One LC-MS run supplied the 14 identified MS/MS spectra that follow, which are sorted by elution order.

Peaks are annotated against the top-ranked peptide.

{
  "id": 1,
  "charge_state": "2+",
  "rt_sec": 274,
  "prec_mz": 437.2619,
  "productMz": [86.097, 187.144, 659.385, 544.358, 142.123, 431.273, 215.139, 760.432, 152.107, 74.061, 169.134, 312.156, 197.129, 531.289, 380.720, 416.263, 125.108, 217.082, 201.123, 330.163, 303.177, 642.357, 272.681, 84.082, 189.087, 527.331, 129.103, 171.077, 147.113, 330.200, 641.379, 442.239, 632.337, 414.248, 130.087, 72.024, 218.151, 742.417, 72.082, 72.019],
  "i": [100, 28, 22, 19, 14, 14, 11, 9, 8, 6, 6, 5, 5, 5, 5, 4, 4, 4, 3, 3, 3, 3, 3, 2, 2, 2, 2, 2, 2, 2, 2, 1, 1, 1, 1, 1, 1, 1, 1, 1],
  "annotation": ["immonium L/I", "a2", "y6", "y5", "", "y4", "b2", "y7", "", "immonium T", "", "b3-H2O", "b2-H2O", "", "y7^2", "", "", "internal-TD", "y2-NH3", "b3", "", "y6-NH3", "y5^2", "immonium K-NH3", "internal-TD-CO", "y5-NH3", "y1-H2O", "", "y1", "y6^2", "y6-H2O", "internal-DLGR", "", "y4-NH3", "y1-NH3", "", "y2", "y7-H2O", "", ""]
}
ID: LTDLGRAK, firm, 99%
Chemical formula: C37H68N12O12
Protein: Chaperonin GroEL (groEL, A0A0K2G9S5)
Protein's organism: Nitrospira moscoviensis

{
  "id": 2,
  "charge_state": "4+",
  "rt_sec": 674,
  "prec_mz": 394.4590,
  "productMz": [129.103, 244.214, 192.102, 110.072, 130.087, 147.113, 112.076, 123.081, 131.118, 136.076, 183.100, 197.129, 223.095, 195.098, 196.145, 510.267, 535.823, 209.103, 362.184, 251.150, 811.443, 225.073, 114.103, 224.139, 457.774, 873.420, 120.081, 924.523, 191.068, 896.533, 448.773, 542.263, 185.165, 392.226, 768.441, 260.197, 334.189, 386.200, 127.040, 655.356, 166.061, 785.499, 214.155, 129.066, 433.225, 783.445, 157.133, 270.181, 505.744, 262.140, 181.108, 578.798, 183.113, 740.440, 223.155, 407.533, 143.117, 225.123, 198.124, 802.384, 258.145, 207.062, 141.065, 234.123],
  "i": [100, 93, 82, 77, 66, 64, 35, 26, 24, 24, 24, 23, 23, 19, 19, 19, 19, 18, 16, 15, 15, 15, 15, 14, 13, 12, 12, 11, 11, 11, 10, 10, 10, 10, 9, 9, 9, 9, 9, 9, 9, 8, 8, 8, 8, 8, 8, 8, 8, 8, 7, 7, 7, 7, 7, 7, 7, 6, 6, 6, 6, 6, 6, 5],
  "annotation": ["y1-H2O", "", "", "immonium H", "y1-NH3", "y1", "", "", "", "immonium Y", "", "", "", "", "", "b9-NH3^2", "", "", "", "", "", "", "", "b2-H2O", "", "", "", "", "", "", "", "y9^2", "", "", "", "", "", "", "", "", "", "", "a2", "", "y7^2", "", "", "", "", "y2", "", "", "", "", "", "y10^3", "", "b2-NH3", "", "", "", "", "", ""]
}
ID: LQLHAM[Oxidation]ARVYNDK, good, 90%
Chemical formula: C68H111N21O20S
Protein: Peptidase C14 caspase domain-containing protein (NITMOv2_3684, A0A0K2GGK9)
Protein's organism: Nitrospira moscoviensis

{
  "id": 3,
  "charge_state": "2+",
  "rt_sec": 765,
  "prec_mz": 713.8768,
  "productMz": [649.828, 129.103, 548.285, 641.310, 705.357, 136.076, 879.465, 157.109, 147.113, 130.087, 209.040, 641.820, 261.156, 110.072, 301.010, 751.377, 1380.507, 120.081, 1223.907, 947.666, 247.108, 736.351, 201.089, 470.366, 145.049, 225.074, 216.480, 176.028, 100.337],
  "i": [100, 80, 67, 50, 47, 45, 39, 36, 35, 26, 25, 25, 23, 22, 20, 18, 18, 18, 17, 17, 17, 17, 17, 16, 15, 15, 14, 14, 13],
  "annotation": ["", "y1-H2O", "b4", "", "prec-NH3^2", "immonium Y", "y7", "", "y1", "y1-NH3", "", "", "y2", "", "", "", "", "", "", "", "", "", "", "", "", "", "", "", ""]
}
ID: RYIDRVAEYNK, good, 90%
Chemical formula: C63H99N19O19
Protein: LemA family protein (NITMOv2_4640, A0A0K2GJ93)
Protein's organism: Nitrospira moscoviensis

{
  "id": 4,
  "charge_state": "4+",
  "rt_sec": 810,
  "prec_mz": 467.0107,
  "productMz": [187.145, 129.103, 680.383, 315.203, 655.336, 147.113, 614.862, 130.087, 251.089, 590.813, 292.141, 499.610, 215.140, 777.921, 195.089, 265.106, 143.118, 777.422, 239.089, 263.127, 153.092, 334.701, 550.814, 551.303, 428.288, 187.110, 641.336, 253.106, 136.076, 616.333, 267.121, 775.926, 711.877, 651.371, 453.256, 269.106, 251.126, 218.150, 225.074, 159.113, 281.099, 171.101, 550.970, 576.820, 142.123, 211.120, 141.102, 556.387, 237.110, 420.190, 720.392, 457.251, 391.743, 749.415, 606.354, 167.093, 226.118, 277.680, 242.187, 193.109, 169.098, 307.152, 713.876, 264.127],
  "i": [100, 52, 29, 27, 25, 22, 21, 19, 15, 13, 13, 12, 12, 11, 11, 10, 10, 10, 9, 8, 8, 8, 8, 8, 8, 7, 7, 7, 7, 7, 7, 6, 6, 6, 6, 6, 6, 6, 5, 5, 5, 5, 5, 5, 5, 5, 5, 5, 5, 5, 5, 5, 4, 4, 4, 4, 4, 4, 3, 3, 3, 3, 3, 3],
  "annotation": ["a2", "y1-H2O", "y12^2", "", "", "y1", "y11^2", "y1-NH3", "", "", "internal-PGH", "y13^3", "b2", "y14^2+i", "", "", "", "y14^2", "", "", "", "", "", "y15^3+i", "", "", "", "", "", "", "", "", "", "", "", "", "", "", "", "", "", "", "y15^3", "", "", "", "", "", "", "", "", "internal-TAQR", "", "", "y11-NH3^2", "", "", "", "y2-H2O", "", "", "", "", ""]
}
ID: TLPGHMGAERVTAQRLK, good, 90%
Chemical formula: C79H137N27O23S
Protein: Large ribosomal subunit protein uL3 (rplC, A0A0K2G9U3)
Protein's organism: Nitrospira moscoviensis

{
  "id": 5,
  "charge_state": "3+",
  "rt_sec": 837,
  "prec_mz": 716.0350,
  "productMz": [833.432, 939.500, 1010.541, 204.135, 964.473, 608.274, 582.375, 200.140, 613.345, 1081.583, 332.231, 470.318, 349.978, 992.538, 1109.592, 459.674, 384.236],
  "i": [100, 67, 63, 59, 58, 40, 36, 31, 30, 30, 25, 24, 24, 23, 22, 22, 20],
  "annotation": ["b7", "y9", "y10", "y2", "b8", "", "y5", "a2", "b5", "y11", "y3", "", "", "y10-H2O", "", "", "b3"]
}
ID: NLRTQYGMTAAGGQDHLKGK, firm, 99%
Chemical formula: C90H148N30O29S
Protein: Serine-glyoxylate transaminase (sgaA, A0A0K2GGS4)
Protein's organism: Nitrospira moscoviensis

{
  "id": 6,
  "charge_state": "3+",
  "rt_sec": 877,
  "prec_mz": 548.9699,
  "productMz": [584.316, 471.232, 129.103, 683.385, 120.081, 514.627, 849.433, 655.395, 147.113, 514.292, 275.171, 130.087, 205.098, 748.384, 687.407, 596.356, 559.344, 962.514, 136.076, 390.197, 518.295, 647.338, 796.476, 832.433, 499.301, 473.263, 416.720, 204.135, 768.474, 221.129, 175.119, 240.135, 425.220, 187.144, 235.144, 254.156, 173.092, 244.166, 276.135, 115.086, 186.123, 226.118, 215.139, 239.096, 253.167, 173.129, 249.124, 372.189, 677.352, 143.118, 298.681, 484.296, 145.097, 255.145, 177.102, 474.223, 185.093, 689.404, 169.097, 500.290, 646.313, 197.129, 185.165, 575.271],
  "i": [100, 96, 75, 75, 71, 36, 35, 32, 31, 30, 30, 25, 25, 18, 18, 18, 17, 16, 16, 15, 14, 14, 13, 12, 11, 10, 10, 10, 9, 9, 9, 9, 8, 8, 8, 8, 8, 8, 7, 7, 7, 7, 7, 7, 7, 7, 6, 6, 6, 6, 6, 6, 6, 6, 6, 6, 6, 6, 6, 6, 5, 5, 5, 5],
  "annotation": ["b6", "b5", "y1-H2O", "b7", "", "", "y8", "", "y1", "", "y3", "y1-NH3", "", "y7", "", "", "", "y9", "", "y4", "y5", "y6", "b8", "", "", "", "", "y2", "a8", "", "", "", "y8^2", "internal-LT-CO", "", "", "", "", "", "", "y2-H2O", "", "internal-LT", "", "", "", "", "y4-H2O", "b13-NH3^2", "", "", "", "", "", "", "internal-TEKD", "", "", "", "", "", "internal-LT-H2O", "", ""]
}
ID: RAGADLVLTTEKDAGK, firm, 99%
Chemical formula: C69H121N21O25
Protein: Tetraacyldisaccharide 4'-kinase (lpxK, A0A0K2GG44)
Protein's organism: Nitrospira moscoviensis

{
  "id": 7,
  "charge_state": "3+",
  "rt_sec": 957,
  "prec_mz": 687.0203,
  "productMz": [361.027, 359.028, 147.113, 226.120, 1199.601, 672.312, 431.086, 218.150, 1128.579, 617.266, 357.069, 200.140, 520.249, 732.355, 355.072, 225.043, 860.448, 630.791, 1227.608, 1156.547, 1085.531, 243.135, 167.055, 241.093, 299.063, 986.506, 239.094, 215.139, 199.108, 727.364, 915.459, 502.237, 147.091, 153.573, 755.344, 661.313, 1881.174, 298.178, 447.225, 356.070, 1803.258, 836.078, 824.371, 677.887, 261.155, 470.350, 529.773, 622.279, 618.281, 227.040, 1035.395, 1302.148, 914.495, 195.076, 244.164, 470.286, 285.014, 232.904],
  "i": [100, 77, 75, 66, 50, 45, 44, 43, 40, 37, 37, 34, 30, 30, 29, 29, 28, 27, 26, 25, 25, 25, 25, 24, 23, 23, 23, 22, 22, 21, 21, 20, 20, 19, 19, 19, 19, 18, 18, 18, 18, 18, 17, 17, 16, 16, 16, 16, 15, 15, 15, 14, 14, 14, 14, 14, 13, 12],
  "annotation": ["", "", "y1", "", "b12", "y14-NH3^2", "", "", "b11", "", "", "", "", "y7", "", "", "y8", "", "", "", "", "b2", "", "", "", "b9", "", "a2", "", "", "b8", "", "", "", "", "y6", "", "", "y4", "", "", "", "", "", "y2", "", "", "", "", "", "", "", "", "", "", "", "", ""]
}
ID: LETARQESAAAAKAVDDANK, firm, 99%
Chemical formula: C84H143N27O33
Protein: OmpA-like domain-containing protein (NITMOv2_2507, A0A0K2GD97)
Protein's organism: Nitrospira moscoviensis

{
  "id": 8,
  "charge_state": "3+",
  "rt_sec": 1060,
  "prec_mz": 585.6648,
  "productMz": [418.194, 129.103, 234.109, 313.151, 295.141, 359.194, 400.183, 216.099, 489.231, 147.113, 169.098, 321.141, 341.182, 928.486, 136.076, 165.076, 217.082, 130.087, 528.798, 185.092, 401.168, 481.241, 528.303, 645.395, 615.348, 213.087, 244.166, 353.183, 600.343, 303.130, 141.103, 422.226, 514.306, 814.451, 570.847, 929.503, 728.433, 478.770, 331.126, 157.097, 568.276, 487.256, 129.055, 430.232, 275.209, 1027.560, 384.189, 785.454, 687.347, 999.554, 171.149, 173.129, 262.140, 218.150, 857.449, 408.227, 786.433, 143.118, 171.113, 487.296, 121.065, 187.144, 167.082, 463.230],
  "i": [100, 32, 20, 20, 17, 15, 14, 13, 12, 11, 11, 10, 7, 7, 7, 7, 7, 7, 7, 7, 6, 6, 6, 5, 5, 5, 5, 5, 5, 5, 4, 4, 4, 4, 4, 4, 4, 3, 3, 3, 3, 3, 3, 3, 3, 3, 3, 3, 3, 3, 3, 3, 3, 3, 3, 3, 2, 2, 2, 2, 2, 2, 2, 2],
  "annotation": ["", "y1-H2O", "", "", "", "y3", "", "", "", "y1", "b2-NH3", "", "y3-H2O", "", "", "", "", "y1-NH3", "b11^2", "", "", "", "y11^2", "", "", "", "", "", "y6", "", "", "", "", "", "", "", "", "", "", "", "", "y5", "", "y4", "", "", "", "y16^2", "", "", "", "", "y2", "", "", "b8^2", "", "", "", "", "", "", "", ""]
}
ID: KGVSTRADVAAVLGAPDK, good, 90%
Chemical formula: C75H131N23O25
Protein: Outer membrane protein assembly factor BamE domain-containing protein (NITMOv2_0246, A0A0K2G6X8)
Protein's organism: Nitrospira moscoviensis

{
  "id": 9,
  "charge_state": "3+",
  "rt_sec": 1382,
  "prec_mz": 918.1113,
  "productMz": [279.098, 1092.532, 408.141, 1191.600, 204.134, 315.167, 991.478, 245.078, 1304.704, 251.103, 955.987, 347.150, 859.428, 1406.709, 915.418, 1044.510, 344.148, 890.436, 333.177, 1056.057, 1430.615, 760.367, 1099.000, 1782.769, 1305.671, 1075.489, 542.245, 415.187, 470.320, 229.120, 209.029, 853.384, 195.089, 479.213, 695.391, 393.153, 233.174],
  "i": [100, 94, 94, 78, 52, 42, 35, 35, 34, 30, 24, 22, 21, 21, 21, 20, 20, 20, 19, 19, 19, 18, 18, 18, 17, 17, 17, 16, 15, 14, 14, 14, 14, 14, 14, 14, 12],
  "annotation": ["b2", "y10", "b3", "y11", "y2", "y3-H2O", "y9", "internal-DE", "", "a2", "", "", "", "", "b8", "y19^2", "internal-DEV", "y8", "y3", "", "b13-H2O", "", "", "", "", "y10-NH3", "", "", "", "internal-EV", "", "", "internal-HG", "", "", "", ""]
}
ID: YDEVASIHGM[Oxidation]DITIVTTARTNDEGK, good, 90%
Chemical formula: C115H186N32O44S
Protein: Large ribosomal subunit protein uL5 (rplE, A0A0K2G9J7)
Protein's organism: Nitrospira moscoviensis

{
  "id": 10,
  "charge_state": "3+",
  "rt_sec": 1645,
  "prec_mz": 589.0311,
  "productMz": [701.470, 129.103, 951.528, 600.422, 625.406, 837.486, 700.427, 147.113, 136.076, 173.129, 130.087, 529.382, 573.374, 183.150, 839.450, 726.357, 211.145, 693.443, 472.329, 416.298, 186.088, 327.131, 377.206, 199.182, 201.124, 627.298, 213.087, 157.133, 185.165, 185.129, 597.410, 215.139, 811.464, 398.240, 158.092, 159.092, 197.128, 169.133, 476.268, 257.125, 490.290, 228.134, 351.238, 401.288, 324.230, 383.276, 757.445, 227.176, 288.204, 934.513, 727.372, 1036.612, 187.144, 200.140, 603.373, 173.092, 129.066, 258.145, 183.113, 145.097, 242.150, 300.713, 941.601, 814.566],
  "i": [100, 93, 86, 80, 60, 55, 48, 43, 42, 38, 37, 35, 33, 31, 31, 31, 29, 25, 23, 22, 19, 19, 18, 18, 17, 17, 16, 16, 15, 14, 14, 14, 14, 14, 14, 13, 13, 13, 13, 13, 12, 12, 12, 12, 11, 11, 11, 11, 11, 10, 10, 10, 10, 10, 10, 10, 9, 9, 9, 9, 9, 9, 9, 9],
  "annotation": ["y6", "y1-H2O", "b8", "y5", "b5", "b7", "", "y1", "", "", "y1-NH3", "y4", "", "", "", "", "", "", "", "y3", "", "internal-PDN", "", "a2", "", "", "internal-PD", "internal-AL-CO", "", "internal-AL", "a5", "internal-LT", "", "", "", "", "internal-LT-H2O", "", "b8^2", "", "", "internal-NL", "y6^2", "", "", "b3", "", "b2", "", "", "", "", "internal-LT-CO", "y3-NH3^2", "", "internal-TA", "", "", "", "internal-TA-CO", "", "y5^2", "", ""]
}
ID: ILRIEPDNLTALIRK, firm, 99%
Chemical formula: C79H141N23O22
Protein: Uncharacterized protein (NITMOv2_0971, A0A0K2G8Y3)
Protein's organism: Nitrospira moscoviensis

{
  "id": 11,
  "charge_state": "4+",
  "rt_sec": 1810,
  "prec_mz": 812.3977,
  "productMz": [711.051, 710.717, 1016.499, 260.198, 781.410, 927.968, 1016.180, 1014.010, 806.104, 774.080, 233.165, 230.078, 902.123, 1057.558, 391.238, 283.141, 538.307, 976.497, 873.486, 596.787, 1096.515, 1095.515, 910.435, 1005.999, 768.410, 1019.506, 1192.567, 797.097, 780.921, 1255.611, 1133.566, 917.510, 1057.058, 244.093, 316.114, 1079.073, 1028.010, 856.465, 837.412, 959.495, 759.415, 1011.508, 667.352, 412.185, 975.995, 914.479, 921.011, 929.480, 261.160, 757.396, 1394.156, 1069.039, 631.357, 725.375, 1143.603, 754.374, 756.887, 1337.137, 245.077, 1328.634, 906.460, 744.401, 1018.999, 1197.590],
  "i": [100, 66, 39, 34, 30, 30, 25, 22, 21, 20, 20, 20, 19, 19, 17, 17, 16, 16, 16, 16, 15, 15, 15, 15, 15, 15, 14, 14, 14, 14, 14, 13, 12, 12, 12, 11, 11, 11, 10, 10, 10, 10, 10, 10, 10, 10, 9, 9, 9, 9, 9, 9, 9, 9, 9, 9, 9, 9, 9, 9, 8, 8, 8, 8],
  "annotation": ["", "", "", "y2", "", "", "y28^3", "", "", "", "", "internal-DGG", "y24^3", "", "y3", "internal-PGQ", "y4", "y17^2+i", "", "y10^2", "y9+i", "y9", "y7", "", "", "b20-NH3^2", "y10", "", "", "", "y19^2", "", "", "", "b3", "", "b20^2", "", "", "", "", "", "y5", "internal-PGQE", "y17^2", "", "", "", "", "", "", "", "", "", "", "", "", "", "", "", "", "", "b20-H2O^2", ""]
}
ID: AEDGGIGARGPWEPVRTGFTPGQENEFMIK, good, 90%
Chemical formula: C143H216N40O45S

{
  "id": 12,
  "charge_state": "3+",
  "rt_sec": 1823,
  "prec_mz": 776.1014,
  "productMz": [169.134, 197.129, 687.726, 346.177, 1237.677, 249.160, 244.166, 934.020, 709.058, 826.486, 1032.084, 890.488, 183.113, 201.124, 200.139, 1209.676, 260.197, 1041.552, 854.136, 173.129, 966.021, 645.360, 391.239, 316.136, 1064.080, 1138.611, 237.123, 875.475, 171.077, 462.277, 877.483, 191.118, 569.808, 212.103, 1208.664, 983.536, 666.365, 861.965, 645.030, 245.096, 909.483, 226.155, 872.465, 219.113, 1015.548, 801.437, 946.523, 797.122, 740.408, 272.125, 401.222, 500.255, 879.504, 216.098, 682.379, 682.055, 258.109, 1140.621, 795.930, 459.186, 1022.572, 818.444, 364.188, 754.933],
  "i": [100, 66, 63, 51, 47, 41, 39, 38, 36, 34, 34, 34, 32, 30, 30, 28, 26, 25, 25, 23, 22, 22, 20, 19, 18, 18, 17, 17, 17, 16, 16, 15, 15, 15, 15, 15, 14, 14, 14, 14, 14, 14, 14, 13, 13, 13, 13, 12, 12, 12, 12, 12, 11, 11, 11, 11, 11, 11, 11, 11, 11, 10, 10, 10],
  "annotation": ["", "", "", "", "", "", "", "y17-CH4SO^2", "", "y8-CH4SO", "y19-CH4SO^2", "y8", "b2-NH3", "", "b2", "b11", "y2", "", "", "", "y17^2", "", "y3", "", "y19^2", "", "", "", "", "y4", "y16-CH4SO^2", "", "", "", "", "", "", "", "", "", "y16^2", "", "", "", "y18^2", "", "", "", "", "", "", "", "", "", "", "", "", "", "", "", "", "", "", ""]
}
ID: AKPVIDMIRGQQVPM[Oxidation]ALAMLK, good, 90%
Chemical formula: C102H180N28O27S3
Protein: Large ribosomal subunit protein uL22 (rplV, A0A0K2G9U8)
Protein's organism: Nitrospira moscoviensis

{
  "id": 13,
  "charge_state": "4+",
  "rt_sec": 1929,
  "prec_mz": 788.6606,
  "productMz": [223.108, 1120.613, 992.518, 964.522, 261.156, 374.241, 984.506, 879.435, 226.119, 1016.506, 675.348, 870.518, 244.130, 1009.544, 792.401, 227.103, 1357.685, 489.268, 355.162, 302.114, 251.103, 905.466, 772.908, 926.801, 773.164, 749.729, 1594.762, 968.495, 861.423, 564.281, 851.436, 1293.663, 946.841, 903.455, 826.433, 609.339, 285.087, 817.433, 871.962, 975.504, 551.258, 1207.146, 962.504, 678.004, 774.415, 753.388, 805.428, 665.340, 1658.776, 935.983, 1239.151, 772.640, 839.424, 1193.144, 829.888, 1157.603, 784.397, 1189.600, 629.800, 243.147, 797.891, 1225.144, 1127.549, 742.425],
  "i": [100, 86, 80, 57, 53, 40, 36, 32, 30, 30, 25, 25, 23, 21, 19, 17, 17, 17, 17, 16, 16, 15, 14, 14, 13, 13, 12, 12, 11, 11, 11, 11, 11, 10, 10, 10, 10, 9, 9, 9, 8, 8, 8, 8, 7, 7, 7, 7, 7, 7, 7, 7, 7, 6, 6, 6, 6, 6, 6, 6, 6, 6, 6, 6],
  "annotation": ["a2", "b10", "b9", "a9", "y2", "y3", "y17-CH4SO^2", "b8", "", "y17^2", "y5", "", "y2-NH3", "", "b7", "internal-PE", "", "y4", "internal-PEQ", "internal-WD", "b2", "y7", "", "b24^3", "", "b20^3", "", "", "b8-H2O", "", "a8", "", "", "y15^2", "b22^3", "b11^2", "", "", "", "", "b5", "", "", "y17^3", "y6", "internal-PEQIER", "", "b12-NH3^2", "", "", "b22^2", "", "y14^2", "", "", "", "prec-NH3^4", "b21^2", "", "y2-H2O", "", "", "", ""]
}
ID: SYSGRIQSLKPEQIERLGGM[Oxidation]MVWDLNK, good, 90%; alternatively SYSGRIQSLKPEQIERLGGMM[Oxidation]VWDLNK, speculative, 10%
The doubt is over which residue is modified.
Chemical formula: C137H223N39O42S2

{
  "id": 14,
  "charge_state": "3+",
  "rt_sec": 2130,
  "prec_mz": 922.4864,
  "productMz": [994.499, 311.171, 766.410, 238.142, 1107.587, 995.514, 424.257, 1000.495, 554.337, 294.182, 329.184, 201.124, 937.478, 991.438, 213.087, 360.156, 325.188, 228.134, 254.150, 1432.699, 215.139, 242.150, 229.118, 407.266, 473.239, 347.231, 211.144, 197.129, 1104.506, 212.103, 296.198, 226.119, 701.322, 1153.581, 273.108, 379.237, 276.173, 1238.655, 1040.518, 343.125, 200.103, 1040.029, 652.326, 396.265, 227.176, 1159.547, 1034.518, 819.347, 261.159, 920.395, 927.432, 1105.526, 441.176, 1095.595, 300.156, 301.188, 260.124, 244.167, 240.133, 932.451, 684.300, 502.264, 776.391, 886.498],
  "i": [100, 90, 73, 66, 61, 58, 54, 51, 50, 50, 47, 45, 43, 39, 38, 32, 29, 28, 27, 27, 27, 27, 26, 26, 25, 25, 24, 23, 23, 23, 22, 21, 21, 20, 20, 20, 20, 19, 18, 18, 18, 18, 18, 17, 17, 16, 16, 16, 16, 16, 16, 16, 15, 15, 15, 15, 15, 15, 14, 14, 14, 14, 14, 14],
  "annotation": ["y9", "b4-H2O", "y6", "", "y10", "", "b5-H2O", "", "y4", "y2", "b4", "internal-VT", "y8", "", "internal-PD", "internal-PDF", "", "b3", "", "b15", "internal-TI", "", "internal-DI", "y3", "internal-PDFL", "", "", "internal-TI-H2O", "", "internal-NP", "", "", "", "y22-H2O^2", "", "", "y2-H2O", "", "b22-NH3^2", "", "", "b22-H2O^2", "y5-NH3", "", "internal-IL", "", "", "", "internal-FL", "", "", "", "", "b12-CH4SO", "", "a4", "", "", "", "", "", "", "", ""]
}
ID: GAVTIATNM[Oxidation]AGRGTDILLGGNPDFLFK, good, 90%
Chemical formula: C122H197N33O38S
Protein: Protein translocase subunit SecA (secA, A0A0K2G7Q5)
Protein's organism: Nitrospira moscoviensis

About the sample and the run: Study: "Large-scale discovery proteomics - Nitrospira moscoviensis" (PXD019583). Derived from Nitrospira moscoviensis. Proteolytic enzyme: trypsin. Spectra from Q Exactive.